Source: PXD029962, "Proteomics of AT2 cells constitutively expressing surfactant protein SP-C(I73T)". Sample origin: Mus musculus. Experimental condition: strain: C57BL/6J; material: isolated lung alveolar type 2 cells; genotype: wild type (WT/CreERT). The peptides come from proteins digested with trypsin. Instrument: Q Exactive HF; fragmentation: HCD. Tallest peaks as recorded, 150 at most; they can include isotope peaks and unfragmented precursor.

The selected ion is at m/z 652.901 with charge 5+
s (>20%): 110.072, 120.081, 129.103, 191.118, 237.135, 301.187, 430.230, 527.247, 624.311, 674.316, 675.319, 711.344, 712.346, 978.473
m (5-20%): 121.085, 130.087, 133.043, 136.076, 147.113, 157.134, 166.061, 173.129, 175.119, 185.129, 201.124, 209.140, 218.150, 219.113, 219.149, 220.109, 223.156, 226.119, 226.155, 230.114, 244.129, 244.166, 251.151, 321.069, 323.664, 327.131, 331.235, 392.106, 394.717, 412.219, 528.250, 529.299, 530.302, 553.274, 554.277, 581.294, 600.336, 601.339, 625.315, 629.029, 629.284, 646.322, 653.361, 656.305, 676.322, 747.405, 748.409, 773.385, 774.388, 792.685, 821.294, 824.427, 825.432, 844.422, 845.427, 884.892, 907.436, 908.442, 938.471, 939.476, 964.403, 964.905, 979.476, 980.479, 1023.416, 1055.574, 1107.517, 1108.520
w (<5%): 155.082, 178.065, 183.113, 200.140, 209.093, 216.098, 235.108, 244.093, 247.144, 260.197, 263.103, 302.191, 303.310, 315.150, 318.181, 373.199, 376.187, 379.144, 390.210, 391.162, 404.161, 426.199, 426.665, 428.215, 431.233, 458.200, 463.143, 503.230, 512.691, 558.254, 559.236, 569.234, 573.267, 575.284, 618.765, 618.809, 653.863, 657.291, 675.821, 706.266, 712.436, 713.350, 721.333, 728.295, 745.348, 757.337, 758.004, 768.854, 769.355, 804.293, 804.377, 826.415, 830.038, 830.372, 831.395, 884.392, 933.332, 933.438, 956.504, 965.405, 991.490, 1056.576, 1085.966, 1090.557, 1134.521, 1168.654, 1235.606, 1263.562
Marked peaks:
- 110.07: imm(H)
- 120.08: imm(F)
- 121.09: imm(F) isotope
- 129.10: y1-H2O
- 130.09: y1-NH3
- 147.11: y1
- 200.14: y2-H2O
- 201.12: y2-NH3
- 216.10: b2
- 218.15: y2
- 331.24: y3
- 558.25: b6
- 629.28: b7
- 745.35: y14^2
- 933.44: y18^2
Match: TNDGGLAAGSPAM[+15.9949]HVASFAPEPCTDNSDSLIAK (0.35); else TNDGGLAAGSP[+15.9949]AMHVASFAPEPCTDNSDSLIAK (0.10); else TNDGGLAAGSPAMH[+15.9949]VASFAPEPCTDNSDSLIAK (0.05)
The doubt is over which residue is modified.